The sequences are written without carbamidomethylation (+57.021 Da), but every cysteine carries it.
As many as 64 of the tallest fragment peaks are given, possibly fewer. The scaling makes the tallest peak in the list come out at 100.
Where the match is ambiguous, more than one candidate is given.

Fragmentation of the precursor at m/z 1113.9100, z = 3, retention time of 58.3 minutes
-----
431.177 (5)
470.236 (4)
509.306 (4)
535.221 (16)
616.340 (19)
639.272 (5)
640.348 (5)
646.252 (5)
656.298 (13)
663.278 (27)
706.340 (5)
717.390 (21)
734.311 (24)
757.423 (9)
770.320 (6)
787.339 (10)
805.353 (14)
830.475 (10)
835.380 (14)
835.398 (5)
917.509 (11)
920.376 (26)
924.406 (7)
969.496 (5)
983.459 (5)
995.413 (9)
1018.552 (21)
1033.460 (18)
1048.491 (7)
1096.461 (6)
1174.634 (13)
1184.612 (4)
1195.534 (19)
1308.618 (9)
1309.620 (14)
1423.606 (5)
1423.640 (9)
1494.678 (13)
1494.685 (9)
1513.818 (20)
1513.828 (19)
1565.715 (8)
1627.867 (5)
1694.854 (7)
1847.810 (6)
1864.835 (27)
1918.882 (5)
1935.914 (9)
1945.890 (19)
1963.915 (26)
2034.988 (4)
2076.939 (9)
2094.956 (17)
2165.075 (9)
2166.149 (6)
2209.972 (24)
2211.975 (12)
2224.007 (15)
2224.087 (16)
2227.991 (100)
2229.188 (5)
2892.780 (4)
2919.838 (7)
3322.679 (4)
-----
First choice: NLPALMTTQITTYTYNPQ[Deamidated]IGVTSITPTSGVR (85%)
Modifications: deamidation on Q18 | Explained intensity: 18% | Bonds covered: 10 of 30 | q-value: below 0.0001 | From protein: RHS repeat protein (D1632_15390, A0A3M7L862) | Position in protein: 953-983 | Order not fixed by the main ion series: N1-L5, T7-Y15, P17-I19, G20-V21, P26-R31
Peak identities: b5 (509.306), y6 (616.340), b6 (640.348), y7 (717.390), y15^2+ (757.423), y8 (830.475), y9 (917.509), y10 (1018.552), y12 (1174.634), y15 (1513.818), y16 (1627.867), b15-18 (1694.854), b18-18 (2034.988)

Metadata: Organism of origin: Chryseobacterium nematophagum. Conditions of this sample: material: culture supernatant (secreted proteins); genotype: wild type; time: overnight culture; extract: TCA precipitation. The proteins were cleaved with trypsin. The instrument used was timsTOF HT.